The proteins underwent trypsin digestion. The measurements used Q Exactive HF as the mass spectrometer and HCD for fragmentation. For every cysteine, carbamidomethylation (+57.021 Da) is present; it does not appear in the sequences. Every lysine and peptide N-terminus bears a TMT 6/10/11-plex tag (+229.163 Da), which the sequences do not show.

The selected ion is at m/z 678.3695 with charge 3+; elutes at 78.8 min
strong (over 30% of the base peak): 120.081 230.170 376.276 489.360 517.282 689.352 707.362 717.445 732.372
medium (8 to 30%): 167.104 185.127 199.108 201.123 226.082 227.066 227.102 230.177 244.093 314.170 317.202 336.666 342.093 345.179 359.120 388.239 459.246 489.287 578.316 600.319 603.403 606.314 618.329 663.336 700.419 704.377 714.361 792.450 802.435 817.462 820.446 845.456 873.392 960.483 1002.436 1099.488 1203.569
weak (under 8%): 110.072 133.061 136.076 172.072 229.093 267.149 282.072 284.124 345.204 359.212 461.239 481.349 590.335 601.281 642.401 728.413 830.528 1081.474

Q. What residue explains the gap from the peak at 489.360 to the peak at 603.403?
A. The peaks are 114.043 apart, matching asparagine (N) with residue mass 114.043.

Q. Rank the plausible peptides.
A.
  SAETNIDQDINNLK: 99%

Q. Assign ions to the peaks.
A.
376.276	y1
489.360	y2
603.403	y3
717.445	y4
830.528	y5
317.202	b1
388.239	b2
517.282	b3
618.329	b4
732.372	b5
845.456	b6
960.483	b7
1203.569	b9
700.419	y4-NH3
600.319	b4-H2O
714.361	b5-H2O
489.287	a3
590.335	a4
704.377	a5
817.462	a6
359.120	int(DQD)
230.170	tag ion

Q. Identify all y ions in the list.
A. y1, y2, y3, y4 and y5.

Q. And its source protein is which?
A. Dystonin (DST, Q03001), residues 6560 to 6573.